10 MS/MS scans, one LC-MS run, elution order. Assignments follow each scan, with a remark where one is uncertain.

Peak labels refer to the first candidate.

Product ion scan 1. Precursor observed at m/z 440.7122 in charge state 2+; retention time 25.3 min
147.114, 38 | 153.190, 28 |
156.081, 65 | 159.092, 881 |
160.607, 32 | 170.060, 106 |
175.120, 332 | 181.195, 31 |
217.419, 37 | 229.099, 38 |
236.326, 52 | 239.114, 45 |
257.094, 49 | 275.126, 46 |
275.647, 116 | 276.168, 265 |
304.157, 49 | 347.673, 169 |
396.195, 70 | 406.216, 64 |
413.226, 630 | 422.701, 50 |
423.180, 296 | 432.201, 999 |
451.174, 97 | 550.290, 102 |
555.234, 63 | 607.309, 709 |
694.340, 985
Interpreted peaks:
y(1) +R 175.120
y(2) +T 276.168
y(3) +H 413.226
y(4) +H 550.290
y(4)^2 275.647
y(5) +G 607.309
y(5)^2 304.157
y(6) +S 694.340
y(6)^2 347.673
y(3)-17 396.195
precursor-17^2 432.201
int(HT) 239.114
int(HH) 275.126
immonium W 159.092
Peptide matches: {"WSGHHTR": "99%"}
Error: -0.2 ppm
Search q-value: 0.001
Measured neutral mass: 879.410 Da

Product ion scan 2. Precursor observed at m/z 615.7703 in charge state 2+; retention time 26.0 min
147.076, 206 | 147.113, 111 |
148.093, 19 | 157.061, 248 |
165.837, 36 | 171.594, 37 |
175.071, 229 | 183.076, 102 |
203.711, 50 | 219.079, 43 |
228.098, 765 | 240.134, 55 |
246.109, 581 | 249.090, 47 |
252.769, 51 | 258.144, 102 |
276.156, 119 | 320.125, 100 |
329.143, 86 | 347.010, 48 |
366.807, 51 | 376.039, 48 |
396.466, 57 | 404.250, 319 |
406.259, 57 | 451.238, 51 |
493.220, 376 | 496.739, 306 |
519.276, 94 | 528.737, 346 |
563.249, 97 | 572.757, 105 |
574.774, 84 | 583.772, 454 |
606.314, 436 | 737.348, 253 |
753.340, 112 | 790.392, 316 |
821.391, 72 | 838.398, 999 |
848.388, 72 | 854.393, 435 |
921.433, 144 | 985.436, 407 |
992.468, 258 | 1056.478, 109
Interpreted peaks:
y(1) +K 147.113
y(2) +E 276.156
y(3) +K 404.250
y(4) +D 519.276
y(5) +S 606.314
y(6) +M[+15.9949] 753.340
y(7) +T 854.393
y(8) +M 985.436
y(8)^2 493.220
y(9) +A 1056.478
y(9)^2 528.737
b(2) +SS 175.071
b(3) +A 246.109
y(2)-18 258.144
y(7)-64 790.392
y(8)-64 921.433
y(9)-64 992.468
y(9)-64^2 496.739
y(10)-18^2 563.249
b(2)-18 157.061
b(3)-18 228.098
a(2) 147.076
precursor-64^2 583.772
int(TM[+15.9949]) 249.090
Peptide matches: {"SSAMTM[+15.9949]SDKEK": "55%", "SSAM[+15.9949]TMSDKEK": "45%"}
Too few site-determining ions to place the modification firmly.
Measured neutral mass: 1229.526 Da

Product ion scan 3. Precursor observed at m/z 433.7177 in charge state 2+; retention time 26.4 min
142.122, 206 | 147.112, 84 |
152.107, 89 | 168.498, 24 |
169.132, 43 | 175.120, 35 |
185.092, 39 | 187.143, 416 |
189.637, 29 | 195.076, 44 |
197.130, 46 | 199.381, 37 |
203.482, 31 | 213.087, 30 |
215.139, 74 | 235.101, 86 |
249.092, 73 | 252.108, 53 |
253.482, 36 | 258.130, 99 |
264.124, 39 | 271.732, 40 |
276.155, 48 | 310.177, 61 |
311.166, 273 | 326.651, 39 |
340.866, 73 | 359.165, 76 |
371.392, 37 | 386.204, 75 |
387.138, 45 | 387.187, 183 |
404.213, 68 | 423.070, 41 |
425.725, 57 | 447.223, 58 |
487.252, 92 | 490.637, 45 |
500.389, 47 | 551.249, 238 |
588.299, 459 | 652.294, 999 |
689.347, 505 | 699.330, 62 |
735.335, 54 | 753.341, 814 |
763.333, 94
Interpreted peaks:
y(1) +K 147.112
y(2) +E 276.155
y(3) +Q 404.213
y(4) +M[+15.9949] 551.249
y(5) +T 652.294
y(5)^2 326.651
y(6) +T 753.341
b(2) +LT 215.139
y(3)-18 386.204
y(3)-17 387.187
y(4)-64 487.252
y(5)-64 588.299
y(6)-64 689.347
y(6)-18 735.335
b(2)-18 197.130
a(2) 187.143
int(TM[+15.9949]) 249.092
Peptide matches: {"LTTM[+15.9949]QEK": "99%"}
Error: -0.8 ppm
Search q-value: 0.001
Measured neutral mass: 865.421 Da

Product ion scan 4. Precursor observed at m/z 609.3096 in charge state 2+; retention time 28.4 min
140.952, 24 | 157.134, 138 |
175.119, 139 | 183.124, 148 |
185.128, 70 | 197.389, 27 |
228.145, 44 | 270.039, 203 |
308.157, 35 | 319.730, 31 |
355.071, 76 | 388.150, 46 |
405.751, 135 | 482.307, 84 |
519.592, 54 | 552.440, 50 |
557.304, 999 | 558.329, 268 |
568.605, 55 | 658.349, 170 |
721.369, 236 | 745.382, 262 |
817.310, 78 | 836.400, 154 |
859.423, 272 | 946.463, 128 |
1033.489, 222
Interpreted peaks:
y(1) +R 175.119
y(5) 557.304
y(6) +T 658.349
y(7) +S 745.382
y(8) +N 859.423
y(9) +S 946.463
y(10) +S 1033.489
b(2) +LA 185.128
a(2) 157.134
Peptide matches: {"LASSNSTPPTSR": "99%"}
Error: -0.1 ppm
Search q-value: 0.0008
Measured neutral mass: 1216.605 Da

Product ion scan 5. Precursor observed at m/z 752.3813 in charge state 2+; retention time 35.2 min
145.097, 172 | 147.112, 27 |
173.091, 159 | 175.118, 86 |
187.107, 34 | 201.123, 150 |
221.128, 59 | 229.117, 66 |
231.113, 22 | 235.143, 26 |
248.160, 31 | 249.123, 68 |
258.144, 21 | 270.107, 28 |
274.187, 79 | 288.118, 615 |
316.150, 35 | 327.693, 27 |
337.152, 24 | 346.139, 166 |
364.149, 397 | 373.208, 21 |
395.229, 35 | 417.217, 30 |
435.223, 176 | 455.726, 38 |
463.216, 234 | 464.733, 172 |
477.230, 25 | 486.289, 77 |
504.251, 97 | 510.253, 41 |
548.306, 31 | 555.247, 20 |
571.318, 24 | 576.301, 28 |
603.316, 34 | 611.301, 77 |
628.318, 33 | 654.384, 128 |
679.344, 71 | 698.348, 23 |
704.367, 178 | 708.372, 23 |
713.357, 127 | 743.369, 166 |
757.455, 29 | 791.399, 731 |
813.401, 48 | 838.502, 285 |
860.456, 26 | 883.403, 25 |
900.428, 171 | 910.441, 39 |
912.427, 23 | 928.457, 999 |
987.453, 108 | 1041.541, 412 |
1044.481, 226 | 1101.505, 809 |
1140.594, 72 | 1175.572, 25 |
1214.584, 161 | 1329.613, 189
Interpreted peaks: none
Peptide matches: no reliable match
Measured neutral mass: 1502.748 Da

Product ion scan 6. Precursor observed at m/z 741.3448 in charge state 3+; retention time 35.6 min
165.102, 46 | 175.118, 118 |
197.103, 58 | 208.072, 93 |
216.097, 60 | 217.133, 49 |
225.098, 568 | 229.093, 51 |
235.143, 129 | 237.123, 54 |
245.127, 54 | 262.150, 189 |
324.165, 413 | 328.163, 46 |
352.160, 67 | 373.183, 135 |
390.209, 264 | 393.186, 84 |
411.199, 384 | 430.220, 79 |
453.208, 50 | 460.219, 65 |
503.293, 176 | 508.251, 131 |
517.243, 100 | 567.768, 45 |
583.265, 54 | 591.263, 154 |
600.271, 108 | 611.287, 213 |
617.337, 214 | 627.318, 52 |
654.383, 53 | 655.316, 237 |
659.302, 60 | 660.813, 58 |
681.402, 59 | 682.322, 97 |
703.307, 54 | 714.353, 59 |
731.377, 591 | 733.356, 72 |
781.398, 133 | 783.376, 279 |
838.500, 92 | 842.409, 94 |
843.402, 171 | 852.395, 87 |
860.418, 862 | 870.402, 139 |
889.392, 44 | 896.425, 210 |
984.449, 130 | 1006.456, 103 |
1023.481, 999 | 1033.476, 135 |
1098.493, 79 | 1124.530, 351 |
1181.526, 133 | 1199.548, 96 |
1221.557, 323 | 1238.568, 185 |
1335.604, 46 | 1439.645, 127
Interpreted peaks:
y(1) +R 175.118
y(2) +S 262.150
y(3) +Q 390.209
y(4) +L 503.293
y(5) +N 617.337
y(6) +N 731.377
y(7) +E 860.418
y(8) +Y 1023.481
y(9) +T 1124.530
y(10) +N 1238.568
y(12) +SN 1439.645
b(2) +SH 225.098
b(3) +V 324.165
b(4) +S 411.199
b(5) +P 508.251
b(6) +F 655.316
b(6)^2 328.163
b(7) +Q 783.376
b(8) +S 870.402
b(9) +N 984.449
b(10) +N 1098.493
b(11) +T 1199.548
b(11)^2 600.271
y(2)-17 245.127
y(3)-17 373.183
y(6)-17 714.353
y(7)-18 842.409
y(8)-17 1006.456
b(4)-18 393.186
b(8)-18 852.395
b(11)-18 1181.526
b(11)-18^2 591.263
a(2) 197.103
a(6) 627.318
int(QS) 216.097
int(NN) 229.093
int(SPFQ) 460.219
Peptide matches: {"SHVSPFQSNNTYENNLQSR": "99%"}
Error: -1.0 ppm
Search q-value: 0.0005
Measured neutral mass: 2221.013 Da

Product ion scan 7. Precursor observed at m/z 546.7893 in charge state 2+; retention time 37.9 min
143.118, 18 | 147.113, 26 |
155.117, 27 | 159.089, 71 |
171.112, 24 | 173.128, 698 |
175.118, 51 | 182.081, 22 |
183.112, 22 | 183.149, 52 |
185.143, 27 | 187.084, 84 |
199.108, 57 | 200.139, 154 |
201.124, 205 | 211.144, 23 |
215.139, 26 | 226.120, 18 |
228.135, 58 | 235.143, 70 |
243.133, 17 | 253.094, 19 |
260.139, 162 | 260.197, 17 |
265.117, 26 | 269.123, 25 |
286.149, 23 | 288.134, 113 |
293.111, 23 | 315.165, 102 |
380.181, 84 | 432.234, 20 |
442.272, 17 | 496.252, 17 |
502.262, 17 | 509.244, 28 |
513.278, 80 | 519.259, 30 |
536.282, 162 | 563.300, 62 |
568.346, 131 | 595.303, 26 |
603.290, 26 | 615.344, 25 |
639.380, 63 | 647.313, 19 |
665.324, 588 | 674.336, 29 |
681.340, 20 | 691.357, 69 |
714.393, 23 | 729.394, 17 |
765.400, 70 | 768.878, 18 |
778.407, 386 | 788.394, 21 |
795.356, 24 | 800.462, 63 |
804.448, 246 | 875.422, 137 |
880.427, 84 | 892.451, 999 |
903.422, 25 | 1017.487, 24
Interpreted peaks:
y(1) +Y 182.081
y(3) +PT 380.181
y(4) +R 536.282
y(5) +E 665.324
y(6) +I 778.407
y(7) +N 892.451
b(2) +SL 201.124
b(3) +N 315.165
y(2)-18 265.117
y(4)-17 519.259
y(5)-18 647.313
y(7)-17 875.422
b(2)-18 183.112
a(2) 173.128
int(PT-28) 171.112
int(PT) 199.108
int(LN-28) 200.139
int(IE-28) 215.139
int(LN) 228.135
int(IE) 243.133
int(ER) 286.149
int(NIER) 513.278
Peptide matches: {"SLNIERPTY": "99%"}
Error: +2.7 ppm
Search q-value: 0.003
Measured neutral mass: 1091.564 Da

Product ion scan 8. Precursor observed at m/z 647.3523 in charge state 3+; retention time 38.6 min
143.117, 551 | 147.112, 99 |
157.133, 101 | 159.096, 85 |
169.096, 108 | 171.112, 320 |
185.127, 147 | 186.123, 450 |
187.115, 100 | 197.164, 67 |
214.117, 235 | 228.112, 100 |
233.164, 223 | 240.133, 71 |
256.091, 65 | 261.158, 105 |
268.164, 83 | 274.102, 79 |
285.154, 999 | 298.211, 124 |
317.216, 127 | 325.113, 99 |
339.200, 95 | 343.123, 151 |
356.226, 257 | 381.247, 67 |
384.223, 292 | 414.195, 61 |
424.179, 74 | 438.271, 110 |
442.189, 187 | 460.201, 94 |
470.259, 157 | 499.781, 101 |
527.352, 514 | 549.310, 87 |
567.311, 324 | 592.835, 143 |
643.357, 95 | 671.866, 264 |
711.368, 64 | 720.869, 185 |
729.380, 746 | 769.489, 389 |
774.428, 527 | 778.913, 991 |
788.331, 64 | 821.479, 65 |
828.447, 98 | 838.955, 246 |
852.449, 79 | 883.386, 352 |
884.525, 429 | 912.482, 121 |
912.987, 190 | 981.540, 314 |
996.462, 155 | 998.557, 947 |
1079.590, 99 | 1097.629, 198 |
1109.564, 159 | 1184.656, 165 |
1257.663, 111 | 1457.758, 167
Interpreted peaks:
y(1) +K 147.112
y(4) +PPE 470.259
y(5) +P 567.311
y(13)^2 774.428
y(14)^2 +E 838.955
y(15)^2 +F 912.482
b(2) +LF 261.158
b(5) +EPR 643.357
b(9) 1079.590
y(6)-18^2 339.200
a(2) 233.164
y(15)^2+i 912.987
Peptide matches: {"LFEPRPPLEYKPPPEK at M+3": "90%"}
Measured neutral mass: 1939.035 Da (M+3 peak)

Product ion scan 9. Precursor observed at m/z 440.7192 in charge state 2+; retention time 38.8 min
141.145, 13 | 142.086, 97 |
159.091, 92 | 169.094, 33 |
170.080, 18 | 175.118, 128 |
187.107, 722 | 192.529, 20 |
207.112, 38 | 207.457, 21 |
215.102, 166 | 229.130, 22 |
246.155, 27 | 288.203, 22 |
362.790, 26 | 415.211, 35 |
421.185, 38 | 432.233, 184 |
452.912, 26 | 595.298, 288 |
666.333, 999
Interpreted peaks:
y(1) +R 175.118
y(2) +A 246.155
y(3) +W 432.233
y(4) +Y 595.298
y(5) +A 666.333
b(2) +DV 215.102
y(2)-17 229.130
y(3)-17 415.211
a(2) 187.107
int(AYW) 421.185
immonium W 159.091
Peptide matches: {"DVAYWAR": "99%"}
Error: -0.1 ppm
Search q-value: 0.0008
Organism: Arabidopsis thaliana
Measured neutral mass: 879.424 Da

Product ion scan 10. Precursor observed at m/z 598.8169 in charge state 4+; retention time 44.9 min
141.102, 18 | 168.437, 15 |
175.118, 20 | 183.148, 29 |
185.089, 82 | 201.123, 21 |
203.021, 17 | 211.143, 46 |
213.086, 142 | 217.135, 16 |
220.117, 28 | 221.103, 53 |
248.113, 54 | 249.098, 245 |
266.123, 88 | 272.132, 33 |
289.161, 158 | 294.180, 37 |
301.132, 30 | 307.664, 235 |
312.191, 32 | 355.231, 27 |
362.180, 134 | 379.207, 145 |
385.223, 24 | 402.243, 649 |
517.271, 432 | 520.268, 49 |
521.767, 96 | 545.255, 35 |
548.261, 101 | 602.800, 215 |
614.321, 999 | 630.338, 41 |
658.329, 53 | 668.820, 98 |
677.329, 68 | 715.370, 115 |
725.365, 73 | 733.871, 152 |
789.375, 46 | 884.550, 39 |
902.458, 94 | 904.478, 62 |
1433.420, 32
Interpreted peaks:
y(1) +R 175.118
y(3) +GG 289.161
y(4) +L 402.243
y(5) +D 517.271
y(6) +P 614.321
y(6)^2 307.664
y(7) +T 715.370
b(2) +QH 266.123
b(3) +L 379.207
b(10)^2 677.329
b(11)^2 +L 733.871
y(3)-17 272.132
b(2)-18 248.113
b(2)-17 249.098
b(3)-17 362.180
b(4)-17 548.261
b(7)-18 904.478
b(8)-17^2 521.767
b(9)-18^2 602.800
b(10)-17^2 668.820
int(PL-28) 183.148
int(PD-28) 185.089
int(PL) 211.143
int(PD) 213.086
int(PLT-18) 294.180
int(PLT) 312.191
int(HYML) 545.255
int(PLFHY) 658.329
int(PLFHYM) 789.375
Peptide matches: {"QHLWPLFHYMLPLTPDLGGR at M+1": "99%"}
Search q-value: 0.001
Organism: Arabidopsis thaliana
Measured neutral mass: 2391.238 Da (M+1 peak)

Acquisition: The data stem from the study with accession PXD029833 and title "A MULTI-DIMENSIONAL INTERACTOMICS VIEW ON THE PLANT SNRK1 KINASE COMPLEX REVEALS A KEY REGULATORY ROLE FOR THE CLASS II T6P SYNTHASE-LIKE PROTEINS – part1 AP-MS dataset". The analysed material came from Arabidopsis thaliana. The study maps the protein interaction landscape of the plant SnRK1 kinase complex in Arabidopsis. This part holds affinity purification–mass spectrometry runs of GSrhino-tagged SnRK1 subunits and interactors, expressed in cell cultures or seedlings, with some experiments using DSP cross-linking or digitonin. Protease used: trypsin.